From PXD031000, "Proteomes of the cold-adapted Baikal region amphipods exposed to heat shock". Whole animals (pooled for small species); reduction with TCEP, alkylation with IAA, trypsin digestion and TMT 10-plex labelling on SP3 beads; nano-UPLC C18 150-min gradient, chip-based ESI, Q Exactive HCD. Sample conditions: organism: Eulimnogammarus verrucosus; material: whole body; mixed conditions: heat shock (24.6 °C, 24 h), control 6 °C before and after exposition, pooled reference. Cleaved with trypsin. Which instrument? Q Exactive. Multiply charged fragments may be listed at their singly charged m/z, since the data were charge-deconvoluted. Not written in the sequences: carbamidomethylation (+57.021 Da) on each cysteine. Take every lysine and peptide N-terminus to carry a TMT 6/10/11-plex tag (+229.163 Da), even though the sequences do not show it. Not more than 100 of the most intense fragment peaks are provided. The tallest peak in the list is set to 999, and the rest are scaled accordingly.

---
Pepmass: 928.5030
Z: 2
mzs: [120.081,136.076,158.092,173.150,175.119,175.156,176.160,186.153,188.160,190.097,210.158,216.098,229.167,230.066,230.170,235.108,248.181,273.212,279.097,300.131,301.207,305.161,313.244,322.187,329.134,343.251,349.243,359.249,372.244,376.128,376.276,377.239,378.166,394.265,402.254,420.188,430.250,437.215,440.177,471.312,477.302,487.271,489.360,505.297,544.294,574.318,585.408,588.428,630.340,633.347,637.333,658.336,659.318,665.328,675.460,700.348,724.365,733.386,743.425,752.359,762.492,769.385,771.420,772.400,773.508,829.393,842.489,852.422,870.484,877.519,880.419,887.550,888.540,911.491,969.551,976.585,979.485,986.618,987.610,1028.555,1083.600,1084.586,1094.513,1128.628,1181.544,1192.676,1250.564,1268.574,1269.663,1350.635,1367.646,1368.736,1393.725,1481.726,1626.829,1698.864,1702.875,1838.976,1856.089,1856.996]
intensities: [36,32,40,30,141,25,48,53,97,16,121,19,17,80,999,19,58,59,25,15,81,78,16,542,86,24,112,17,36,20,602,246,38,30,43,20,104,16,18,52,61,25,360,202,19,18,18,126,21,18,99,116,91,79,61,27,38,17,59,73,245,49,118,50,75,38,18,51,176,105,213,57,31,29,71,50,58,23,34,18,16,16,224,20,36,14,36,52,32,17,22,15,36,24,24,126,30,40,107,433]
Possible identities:
* FQCSQVDSSVLK - 99%
Formula: C75[13C]8H136N18[15N]2O25S
Calculated monoisotopic mass: 1854.9915 Da
Error: -0.0 ppm
Matched intensity: 50%
Bonds covered: 11 of 11
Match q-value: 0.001
Precursor neutral mass: 1854.991 Da
Order not shown by the fragments: none
What each peak is: 120.081 -> F immonium | 230.170 -> whole tag | 349.243 -> a1 | 359.249 -> y1-NH3 | 376.128 -> QCS internal | 376.276 -> y1 | 377.239 -> b1 | 477.302 -> a2 | 489.360 -> y2 | 505.297 -> b2 | 588.428 -> y3 | 637.333 -> a3 | 665.328 -> b3 | 675.460 -> y4 | 724.365 -> a4 | 752.359 -> b4 | 762.492 -> y5 | 852.422 -> a5 | 877.519 -> y6 | 880.419 -> b5 | 976.585 -> y7 | 979.485 -> b6 | 1094.513 -> b7 | 1181.544 -> b8 | 1250.564 -> b9-H2O | 1268.574 -> b9 | 1367.646 -> b10